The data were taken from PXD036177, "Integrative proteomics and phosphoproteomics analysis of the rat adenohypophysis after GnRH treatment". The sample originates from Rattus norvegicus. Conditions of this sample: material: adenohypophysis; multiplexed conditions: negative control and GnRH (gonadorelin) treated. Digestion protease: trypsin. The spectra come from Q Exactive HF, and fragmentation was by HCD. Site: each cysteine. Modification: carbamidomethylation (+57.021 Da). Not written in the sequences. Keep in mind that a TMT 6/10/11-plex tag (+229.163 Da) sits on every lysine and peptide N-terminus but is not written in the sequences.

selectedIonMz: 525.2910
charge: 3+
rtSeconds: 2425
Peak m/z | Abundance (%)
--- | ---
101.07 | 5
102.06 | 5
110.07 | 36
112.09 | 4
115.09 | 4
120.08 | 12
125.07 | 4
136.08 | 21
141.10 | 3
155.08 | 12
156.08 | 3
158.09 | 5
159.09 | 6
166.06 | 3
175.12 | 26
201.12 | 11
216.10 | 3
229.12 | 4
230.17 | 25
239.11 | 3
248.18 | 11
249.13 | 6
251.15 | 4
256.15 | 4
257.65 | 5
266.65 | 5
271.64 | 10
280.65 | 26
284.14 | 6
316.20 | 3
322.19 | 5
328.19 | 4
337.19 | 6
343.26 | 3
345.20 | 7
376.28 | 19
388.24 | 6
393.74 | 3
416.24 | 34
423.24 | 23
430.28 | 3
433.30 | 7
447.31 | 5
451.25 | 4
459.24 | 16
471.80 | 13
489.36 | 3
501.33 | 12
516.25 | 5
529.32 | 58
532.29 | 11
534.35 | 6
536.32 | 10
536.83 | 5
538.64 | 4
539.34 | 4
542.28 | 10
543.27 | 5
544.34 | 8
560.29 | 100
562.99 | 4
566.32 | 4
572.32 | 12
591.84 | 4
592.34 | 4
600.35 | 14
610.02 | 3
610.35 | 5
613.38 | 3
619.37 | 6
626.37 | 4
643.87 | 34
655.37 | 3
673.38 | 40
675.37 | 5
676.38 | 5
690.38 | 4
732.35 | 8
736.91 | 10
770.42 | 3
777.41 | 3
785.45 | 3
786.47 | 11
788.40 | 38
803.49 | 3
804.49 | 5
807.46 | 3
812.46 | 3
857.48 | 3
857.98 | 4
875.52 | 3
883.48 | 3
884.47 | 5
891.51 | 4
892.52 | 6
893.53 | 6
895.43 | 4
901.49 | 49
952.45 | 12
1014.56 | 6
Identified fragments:
| m/z | ion |
|---|---|
| 175.12 | y1 |
| 322.19 | y2 |
| 423.24 | y3 |
| 280.65 | y4++ |
| 337.19 | y5++ |
| 786.47 | y6 |
| 393.74 | y6++ |
| 451.25 | y7++ |
| 345.20 | b1 |
| 459.24 | b2 |
| 560.29 | b3 |
| 673.38 | b4 |
| 788.40 | b5 |
| 901.49 | b6 |
| 1014.56 | b7 |
| 158.09 | y1-NH3 |
| 271.64 | y4-H2O++ |
| 328.19 | y5-H2O++ |
| 542.28 | b3-H2O |
| 543.27 | b3-NH3 |
| 655.37 | b4-H2O |
| 883.48 | b6-H2O |
| 884.47 | b6-NH3 |
| 532.29 | a3 |
| 201.12 | internal IN[Deamidated]-CO |
| 216.10 | internal NT |
| 229.12 | internal IN[Deamidated] |
| 239.11 | internal HT |
| 251.15 | internal IH |
| 110.07 | immonium H |
| 112.09 | immonium R-NH3 |
| 120.08 | immonium F |
| 230.17 | cleaved tag |
Putative IDs: {"DNTIN[Deamidated]LIHTFR": "99%"}
PTMs: deamidation on N5
Elemental formula: C67[13C]4H113N18[15N]O21
Theoretical neutral mass: 1572.8463 Da
Cleavages seen: 10 of 10
Protein match: Actin-related protein 2/3 complex subunit 2 (Arpc2, P85970)
Location: 238-248
Order taken from the database: none